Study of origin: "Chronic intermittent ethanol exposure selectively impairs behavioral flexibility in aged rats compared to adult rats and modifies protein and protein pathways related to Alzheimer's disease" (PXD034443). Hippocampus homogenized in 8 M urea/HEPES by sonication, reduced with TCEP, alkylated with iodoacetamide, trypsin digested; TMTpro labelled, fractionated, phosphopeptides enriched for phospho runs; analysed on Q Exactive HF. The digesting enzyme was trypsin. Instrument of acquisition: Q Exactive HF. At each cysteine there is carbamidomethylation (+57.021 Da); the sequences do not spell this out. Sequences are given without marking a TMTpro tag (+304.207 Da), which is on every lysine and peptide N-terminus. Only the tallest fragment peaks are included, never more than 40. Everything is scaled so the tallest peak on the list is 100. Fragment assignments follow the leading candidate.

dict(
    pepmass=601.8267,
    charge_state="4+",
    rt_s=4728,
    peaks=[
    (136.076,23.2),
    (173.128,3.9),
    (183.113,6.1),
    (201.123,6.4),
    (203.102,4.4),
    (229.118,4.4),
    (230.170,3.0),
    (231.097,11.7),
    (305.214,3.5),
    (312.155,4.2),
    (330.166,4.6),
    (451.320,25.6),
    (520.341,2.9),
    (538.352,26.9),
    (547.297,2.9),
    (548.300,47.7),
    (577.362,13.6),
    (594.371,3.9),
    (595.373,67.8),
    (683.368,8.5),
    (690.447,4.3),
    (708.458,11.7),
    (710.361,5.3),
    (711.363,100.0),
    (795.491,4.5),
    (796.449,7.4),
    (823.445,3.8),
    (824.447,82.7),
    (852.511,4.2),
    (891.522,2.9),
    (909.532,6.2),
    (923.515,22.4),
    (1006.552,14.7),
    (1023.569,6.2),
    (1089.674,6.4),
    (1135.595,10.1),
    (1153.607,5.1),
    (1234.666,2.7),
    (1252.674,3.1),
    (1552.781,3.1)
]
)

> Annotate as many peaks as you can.
imm Y (136.076), VT-CO internal (173.128), VT-H2O internal (183.113), VT internal (201.123), TE-CO internal (203.102), EV internal (229.118), TE internal (231.097), whole tag (305.214), VTE-H2O internal (312.155), VTE internal (330.166), y1 (451.320), y2-H2O (520.341), y2 (538.352), b3 (548.300), y3-H2O (577.362), y3 (595.373), a4 (683.368), y4-H2O (690.447), y4 (708.458), b4 (711.363), y5 (795.491), a5 (796.449), b5 (824.447), y6 (852.511), y7-H2O (891.522), y7 (909.532), b6 (923.515), b7-H2O (1006.552), y8 (1023.569), b8-H2O (1135.595), b8 (1153.607), b9-H2O (1234.666), b9 (1252.674), b12 (1552.781)

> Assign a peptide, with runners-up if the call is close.
GADYLVTEVENGGSLGSK - 0.99

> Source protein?
Pyruvate kinase PKM (Pkm, P11980), residues 189 to 206 (other genes whose proteins hold it: 4).

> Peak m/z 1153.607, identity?
m/z: 1153.607 | Ion: b8 | Description: the first 8 residues (GADYLVTE), charge 1+

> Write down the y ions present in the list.
y1, y2, y3, y4, y5, y6, y7 and y8.

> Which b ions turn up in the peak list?
b3, b4, b5, b6, b8, b9 and b12.